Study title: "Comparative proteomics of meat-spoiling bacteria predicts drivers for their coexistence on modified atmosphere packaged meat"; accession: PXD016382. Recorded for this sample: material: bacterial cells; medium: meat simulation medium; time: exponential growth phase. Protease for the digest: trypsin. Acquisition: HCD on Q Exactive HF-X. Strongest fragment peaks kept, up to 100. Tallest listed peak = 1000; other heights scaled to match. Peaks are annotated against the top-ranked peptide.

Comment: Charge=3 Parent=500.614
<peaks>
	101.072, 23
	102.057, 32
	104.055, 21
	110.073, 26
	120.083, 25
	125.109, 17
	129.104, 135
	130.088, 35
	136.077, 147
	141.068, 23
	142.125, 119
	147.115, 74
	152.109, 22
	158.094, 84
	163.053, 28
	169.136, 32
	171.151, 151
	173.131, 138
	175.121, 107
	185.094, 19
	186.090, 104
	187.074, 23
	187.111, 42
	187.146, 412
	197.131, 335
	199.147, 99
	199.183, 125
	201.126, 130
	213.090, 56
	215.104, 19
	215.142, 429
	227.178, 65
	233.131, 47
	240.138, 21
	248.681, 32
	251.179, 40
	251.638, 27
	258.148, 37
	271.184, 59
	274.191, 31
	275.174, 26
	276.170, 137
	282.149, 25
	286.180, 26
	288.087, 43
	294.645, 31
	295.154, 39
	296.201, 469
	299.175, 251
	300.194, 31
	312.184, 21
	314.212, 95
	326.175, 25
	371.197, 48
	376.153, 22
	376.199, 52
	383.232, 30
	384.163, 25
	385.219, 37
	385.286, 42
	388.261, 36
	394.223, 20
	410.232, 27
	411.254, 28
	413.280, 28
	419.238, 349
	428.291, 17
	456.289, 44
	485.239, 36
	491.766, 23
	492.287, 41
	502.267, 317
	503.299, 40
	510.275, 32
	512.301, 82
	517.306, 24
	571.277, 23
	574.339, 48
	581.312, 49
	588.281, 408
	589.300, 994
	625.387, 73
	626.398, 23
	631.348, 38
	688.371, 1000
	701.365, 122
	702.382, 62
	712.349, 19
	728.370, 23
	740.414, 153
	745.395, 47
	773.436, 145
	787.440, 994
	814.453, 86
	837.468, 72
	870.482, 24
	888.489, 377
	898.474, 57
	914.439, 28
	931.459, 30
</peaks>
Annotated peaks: 101.072 [immonium Q] | 102.057 [immonium E] | 129.104 [y1-H2O+] | 130.088 [y1-NH3+] | 147.115 [y1+] | 258.148 [y2-NH3+] | 275.174 [y2+] | 388.261 [y3+] | 428.291 [a4+] | 456.289 [b4+] | 517.306 [y4+] | 626.398 [b6+] | 631.348 [y5+] | 728.370 [y6-NH3+] | 745.395 [y6+] | 914.439 [y8-NH3+] | 931.459 [y8+]
Putative IDs:
1) IKDVIGENNELQK (prob. 90%)
Mods: none
Chemical formula: C64H110N18O23
Matched intensity: 6%
Observed mass: 1498.820 Da
Probable co-eluting peptide: NALIPDNSR [z=2] - 175.121 [y1+] | 186.090 [b2+] | 299.175 [b3+] | 376.199 [y3+] | 588.281 [y5+] | 701.365 [y6+] | 814.453 [y7+]